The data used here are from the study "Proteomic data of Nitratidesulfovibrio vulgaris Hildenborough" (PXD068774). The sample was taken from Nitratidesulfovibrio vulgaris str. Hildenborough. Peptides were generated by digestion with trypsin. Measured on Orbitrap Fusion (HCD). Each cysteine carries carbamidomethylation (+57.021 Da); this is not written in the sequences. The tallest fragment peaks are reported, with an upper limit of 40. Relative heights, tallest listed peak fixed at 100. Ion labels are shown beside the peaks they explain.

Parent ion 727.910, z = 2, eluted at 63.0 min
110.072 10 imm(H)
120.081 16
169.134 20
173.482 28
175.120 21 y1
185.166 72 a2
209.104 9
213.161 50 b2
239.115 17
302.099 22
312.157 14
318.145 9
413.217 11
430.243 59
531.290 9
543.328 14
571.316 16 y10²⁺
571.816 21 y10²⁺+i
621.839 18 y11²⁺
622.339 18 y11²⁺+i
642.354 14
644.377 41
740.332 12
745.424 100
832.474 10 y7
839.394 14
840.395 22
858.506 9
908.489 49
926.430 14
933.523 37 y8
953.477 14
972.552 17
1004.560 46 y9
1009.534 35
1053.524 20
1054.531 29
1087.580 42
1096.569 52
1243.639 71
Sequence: IVTHATCSVLVVR (firm, 99%)
Mods: only the fixed ones
Chemical formula: C63H111N19O18S
Calculated monoisotopic mass: 1453.8075 Da
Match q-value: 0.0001
Protein match: Universal stress protein family (DVU_2100, Q72A97)
Organism: Nitratidesulfovibrio vulgaris
Residues the ladder does not order: I1-V2, C7-V12
Likely also present: VIFSTYTTIPSAR (2+), giving y4 at 430.243, y5 at 543.328, y6 at 644.377, y7 at 745.424, y8 at 908.489, y9 at 1009.534, y10 at 1096.569, y11 at 1243.639